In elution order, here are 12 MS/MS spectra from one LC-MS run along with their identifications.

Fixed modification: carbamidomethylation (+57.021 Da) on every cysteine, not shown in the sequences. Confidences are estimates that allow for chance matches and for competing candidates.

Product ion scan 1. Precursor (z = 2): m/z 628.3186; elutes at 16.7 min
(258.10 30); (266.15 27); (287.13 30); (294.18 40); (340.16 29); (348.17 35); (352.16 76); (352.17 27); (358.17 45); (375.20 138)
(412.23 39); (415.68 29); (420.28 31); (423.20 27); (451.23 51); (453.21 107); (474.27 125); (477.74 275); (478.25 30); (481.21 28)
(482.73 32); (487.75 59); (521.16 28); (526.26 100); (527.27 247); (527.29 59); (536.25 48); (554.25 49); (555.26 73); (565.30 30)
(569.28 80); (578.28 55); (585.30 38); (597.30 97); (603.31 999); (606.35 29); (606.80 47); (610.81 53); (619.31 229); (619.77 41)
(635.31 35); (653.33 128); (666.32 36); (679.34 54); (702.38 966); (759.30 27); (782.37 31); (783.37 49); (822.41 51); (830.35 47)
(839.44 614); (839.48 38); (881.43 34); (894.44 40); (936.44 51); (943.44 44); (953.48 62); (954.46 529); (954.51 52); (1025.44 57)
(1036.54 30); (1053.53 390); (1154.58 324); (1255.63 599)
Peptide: TTVDHVEVAER (99%)
Mods: none; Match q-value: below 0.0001; Residues the ladder does not order: A9-R11
Peaks accounted for:
287.13,y2-NH3
352.16,internal VDH
358.17,y3-NH3
375.20,y3
451.23,internal VDHV
453.21,internal TVDH
474.27,y4
477.74,y8^2
526.26,a5
527.27,y9^2
536.25,b5-H2O
554.25,b5
569.28,y10-NH3^2
585.30,y5-H2O
603.31,y5
619.31,p-H2O^2
635.31,b6-H2O
653.33,b6
702.38,y6
782.37,b7
822.41,y7-NH3
839.44,y7
881.43,b8
936.44,y8-H2O
954.46,y8
1053.53,y9
1154.58,y10
1255.63,p

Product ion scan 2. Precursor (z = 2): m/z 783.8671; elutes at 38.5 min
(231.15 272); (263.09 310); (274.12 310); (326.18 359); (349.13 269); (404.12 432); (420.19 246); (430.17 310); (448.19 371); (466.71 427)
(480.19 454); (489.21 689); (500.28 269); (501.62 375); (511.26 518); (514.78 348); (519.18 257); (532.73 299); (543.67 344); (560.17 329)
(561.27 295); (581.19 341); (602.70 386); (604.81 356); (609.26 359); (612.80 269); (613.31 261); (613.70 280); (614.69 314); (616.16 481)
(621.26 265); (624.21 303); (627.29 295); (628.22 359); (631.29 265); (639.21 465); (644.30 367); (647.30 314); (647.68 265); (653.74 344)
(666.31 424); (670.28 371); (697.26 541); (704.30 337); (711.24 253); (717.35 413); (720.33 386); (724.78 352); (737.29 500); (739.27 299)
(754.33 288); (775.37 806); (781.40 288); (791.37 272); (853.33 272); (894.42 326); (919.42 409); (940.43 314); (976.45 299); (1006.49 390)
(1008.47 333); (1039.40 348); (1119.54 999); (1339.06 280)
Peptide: TSVCLSQAQLCDGK (90%)
Mods: only the fixed ones; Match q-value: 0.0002; Residues the ladder does not order: T1-C4, Q9-K14
Peaks accounted for:
420.19,a4
430.17,b4-H2O
448.19,b4
561.27,b5
631.29,y11-H2O^2
720.33,y6
775.37,p-NH3^2
791.37,y7
919.42,y8
1119.54,y10

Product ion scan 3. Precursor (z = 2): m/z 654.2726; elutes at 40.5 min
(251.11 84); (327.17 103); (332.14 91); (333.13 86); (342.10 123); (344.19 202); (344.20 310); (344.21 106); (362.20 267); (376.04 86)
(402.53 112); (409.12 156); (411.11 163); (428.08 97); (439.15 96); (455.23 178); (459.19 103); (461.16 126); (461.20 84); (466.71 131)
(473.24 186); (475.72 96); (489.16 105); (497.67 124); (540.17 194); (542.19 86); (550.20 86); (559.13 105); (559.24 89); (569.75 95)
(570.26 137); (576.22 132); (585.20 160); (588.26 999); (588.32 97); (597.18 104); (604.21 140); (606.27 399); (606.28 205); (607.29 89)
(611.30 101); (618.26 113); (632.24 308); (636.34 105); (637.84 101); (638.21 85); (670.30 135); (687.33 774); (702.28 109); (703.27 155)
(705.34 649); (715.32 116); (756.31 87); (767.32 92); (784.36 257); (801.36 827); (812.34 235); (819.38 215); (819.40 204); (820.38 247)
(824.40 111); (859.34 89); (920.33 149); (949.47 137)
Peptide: (pyro)-QDDFNVDENTK (99%)
Mods: cyclisation to pyroglutamate on the N-terminus; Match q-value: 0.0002; Residues the ladder does not order: Q1-D3, D7-E8, N9-K11
Peaks accounted for:
342.10,b3
344.19,y3-H2O
362.20,y3
461.16,a4
473.24,y4-H2O
489.16,b4
585.20,b5-H2O
588.26,y5-H2O
606.27,y5
687.33,y6-H2O
702.28,b6
705.34,y6
801.36,y7-H2O
819.38,y7

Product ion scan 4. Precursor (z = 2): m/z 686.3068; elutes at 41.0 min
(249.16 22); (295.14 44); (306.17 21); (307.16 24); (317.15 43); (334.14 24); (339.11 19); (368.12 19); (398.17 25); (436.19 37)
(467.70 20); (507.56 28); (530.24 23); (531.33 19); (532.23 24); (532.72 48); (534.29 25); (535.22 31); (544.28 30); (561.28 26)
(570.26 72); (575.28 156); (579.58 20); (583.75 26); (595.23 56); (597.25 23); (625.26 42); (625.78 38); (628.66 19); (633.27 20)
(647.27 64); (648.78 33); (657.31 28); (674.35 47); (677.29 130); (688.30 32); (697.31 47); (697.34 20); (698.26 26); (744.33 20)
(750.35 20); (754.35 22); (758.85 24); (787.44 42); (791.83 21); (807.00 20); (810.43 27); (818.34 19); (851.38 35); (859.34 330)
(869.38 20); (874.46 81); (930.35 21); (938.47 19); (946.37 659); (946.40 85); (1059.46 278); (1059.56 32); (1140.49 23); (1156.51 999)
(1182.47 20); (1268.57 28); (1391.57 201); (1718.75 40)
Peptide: NTPLSYTCEMR (99%)
Mods: only the fixed ones; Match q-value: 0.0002; Residues the ladder does not order: N1-T2, Y6-T7, C8-R11
Peaks accounted for:
295.14,b3-H2O
530.24,y8^2
595.23,y4
677.29,p-H2O^2
859.34,y6
946.37,y7
1059.46,y8
1156.51,y9

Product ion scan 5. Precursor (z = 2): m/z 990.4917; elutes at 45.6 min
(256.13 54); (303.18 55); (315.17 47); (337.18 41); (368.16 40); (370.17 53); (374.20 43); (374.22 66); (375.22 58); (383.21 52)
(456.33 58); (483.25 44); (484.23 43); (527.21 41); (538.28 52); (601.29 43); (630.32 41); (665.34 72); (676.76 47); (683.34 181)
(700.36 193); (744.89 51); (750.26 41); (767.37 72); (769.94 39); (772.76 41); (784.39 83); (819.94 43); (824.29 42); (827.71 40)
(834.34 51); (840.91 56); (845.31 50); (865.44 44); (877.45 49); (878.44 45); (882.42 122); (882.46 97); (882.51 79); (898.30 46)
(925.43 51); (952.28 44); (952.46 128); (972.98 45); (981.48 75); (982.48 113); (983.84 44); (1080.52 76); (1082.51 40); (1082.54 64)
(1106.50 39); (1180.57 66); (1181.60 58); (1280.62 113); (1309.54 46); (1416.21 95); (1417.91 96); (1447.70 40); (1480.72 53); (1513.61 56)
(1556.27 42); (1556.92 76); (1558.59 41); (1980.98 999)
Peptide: QVSSVQATVQATDQYAQR (90%)
Mods: none; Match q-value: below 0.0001; Residues the ladder does not order: Q1-S3, S4-A7, T8-V9, A11-D13, Q14-Y15, Q17-R18
Peaks accounted for:
303.18,y2
315.17,b3
374.22,y3
483.25,b5-H2O
484.23,b5-NH3
665.34,y5
683.34,b7-NH3
700.36,b7
784.39,b8-NH3
882.46,b9-H2O
952.46,y8
981.48,p-H2O^2
1080.52,y9
1082.54,b11-NH3
1280.62,y11

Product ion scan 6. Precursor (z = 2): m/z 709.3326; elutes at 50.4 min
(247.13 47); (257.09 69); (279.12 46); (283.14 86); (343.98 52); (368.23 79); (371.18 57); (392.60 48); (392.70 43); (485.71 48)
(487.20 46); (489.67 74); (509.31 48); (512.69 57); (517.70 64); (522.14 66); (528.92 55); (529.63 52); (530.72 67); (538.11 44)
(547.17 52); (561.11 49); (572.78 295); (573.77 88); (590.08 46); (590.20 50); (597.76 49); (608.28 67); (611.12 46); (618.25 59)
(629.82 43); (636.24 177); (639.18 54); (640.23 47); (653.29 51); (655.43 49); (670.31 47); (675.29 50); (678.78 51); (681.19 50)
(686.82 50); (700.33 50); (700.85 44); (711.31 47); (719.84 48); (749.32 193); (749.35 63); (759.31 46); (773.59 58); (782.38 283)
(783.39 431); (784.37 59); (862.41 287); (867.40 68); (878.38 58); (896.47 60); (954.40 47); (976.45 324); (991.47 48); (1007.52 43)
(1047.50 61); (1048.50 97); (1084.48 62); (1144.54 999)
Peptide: CLPANLICDGER (99%)
Mods: only the fixed ones; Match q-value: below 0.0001; Residues the ladder does not order: C1-L2, C8-R12
Peaks accounted for:
371.18,b3
509.31,internal PANLI
572.78,y10^2
636.24,y5
700.33,p-H2O^2
749.32,y6
862.41,y7
976.45,y8
1047.50,y9
1144.54,y10

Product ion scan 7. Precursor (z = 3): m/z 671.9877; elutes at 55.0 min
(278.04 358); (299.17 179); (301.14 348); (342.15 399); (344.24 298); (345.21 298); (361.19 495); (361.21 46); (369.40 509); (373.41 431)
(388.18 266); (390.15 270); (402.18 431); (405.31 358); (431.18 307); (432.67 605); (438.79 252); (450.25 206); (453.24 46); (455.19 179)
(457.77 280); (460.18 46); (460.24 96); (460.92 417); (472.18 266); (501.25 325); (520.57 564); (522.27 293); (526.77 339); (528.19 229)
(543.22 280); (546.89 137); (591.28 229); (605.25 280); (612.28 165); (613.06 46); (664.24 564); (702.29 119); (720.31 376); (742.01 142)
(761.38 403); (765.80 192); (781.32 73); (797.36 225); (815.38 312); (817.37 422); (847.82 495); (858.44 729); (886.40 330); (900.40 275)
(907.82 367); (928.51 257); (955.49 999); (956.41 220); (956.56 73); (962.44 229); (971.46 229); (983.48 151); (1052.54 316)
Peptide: AQVECLNM(ox)PPPAVMDPTK (90%)
Mods: oxidation on M8; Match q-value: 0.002; Residues the ladder does not order: A1-V3, E4-M8, A12-V13, P16-K18
Peaks accounted for:
299.17,b3
345.21,y3
460.24,y4
526.77,y10^2
591.28,y5
761.38,y7
797.36,b7-H2O
858.44,y8
955.49,y9
1052.54,y10

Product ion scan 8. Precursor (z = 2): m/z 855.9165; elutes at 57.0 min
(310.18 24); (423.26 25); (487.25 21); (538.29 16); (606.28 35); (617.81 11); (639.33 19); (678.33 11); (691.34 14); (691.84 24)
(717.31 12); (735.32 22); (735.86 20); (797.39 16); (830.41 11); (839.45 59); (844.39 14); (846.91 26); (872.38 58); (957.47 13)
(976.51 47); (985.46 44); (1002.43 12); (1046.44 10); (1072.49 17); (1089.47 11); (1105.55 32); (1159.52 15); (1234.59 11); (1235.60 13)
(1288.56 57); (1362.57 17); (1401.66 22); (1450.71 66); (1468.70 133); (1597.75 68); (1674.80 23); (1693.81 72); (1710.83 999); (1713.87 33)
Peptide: LESFEEHLSTDIYK (99%)
Mods: none; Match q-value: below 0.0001; Residues the ladder does not order: Y13-K14
Peaks accounted for:
310.18,y2
423.26,y3
538.29,y4
606.28,b5
617.81,y10^2
639.33,y5
691.34,y11^2
691.84,y11^2 13C
717.31,b6-H2O
735.32,b6
839.45,y7
844.39,a7
846.91,p-H2O^2
872.38,b7
957.47,a8
976.51,y8
985.46,b8
1072.49,b9
1105.55,y9
1234.59,y10
1235.60,y10 13C
1288.56,b11
1401.66,b12
1450.71,y12-H2O
1468.70,y12
1597.75,y13
1710.83,p

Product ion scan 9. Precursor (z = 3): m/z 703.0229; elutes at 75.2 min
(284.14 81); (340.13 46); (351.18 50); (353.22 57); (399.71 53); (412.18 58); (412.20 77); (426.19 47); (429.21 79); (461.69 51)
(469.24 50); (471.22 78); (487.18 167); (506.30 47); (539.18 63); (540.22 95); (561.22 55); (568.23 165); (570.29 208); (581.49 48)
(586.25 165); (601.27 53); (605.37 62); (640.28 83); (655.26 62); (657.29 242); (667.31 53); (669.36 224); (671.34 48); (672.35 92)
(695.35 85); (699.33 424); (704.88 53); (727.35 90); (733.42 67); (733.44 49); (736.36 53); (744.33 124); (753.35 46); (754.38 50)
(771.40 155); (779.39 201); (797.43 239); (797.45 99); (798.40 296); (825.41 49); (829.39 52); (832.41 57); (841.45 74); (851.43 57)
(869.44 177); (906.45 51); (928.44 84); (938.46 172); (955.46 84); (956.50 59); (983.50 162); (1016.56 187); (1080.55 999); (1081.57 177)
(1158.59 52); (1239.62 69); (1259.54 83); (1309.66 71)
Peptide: IVGGDGAEVASAPWQVM(ox)LYK (90%)
Mods: oxidation on M17; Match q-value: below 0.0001; Residues the ladder does not order: I1-A7, S11-A12, V16-K20
Peaks accounted for:
506.30,y4-CH4SO
570.29,b7
669.36,y5
699.33,b8
704.88,y12^2
733.42,y6-CH4SO
797.43,y6
798.40,b9
851.43,b10-H2O
869.44,b10
938.46,b11-H2O
983.50,y7
1016.56,y8-CH4SO
1080.55,y8
1309.66,y11

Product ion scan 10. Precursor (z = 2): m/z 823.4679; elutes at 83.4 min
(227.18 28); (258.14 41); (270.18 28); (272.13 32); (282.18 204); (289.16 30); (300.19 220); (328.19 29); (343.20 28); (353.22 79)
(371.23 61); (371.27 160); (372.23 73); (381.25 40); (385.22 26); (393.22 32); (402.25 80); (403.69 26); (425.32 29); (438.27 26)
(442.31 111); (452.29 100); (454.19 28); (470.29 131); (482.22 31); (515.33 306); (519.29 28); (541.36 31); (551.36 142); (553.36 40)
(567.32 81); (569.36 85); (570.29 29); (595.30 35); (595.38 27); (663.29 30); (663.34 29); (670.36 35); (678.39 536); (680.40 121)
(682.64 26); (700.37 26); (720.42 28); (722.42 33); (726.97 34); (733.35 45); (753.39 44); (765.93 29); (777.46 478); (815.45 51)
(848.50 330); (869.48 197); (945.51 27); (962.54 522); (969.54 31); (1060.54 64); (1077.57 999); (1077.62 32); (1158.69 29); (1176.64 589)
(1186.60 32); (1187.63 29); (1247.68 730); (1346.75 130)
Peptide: VSLVAVDNAVYLLNR (99%)
Mods: none; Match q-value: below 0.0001; Residues the ladder does not order: V1-L3, N14-R15
Peaks accounted for:
270.18,internal VAV
272.13,y2-NH3
282.18,b3-H2O
289.16,y2
300.19,b3
371.23,internal SLVA
381.25,b4-H2O
385.22,y3-NH3
402.25,y3
442.31,a5
452.29,b5-H2O
470.29,b5
515.33,y4
551.36,b6-H2O
569.36,b6
678.39,y5
777.46,y6
848.50,y7
869.48,b9
945.51,y8-NH3
962.54,y8
1060.54,y9-NH3
1077.57,y9
1176.64,y10
1247.68,y11
1346.75,y12

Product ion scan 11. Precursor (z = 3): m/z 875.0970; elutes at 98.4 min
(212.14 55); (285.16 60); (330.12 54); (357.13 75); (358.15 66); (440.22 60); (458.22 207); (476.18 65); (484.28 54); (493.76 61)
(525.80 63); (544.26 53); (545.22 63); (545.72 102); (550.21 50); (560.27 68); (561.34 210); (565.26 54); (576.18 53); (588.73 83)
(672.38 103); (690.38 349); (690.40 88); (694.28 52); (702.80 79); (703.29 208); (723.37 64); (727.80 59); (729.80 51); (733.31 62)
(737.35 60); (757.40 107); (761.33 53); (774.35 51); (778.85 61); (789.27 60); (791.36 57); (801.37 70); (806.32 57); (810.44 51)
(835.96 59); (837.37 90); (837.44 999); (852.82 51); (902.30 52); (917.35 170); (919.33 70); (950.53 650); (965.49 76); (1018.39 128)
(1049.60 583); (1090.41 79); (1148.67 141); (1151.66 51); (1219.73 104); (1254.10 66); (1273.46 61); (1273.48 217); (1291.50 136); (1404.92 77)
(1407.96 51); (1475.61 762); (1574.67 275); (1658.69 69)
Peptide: VNEDSEDQTASDLAVVLFETATLR (90%)
Mods: none; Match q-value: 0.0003; Residues the ladder does not order: V1-S5, E6-Q8, A10-D12, T20-R24
Peaks accounted for:
545.22,b5
561.34,y5
672.38,y6-H2O
690.38,y6
837.44,y7
917.35,b8
950.53,y8
1018.39,b9
1049.60,y9
1148.67,y10
1219.73,y11
1254.10,y23-NH3^2
1273.48,b12-H2O
1291.50,b12
1475.61,b14
1574.67,b15

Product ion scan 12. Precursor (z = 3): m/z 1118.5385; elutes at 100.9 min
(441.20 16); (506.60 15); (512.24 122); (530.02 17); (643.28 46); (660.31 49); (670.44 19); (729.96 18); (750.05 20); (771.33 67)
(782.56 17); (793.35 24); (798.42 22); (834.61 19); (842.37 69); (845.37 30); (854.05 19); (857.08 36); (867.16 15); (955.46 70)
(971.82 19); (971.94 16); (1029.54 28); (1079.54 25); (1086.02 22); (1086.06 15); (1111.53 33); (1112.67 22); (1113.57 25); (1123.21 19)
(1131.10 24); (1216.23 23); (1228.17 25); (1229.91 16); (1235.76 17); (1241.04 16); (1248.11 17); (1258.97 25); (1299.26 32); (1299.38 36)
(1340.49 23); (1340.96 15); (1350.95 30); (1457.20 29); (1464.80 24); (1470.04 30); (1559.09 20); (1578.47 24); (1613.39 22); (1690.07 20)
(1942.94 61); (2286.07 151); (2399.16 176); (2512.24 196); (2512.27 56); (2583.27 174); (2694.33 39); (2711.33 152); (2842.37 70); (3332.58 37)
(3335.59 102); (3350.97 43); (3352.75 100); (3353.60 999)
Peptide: (pyro)-QTVEAMQAILDDLTIDDHFSIIDFNHNVR (90%)
Mods: cyclisation to pyroglutamate on the N-terminus; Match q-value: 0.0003; Residues the ladder does not order: Q1-E4, D12-L13, T14-R29
Peaks accounted for:
512.24,b5
643.28,b6
771.33,b7
842.37,b8
955.46,b9
1086.02,y18^2
1248.11,y21-NH3^2
1457.20,y25^2
1942.94,y16
2286.07,y19
2399.16,y20
2512.24,y21
2583.27,y22
2694.33,y23-NH3
2711.33,y23
2842.37,y24
3353.60,p

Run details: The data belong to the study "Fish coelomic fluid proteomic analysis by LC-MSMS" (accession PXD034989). The protease here was trypsin. Instrument = timsTOF Pro.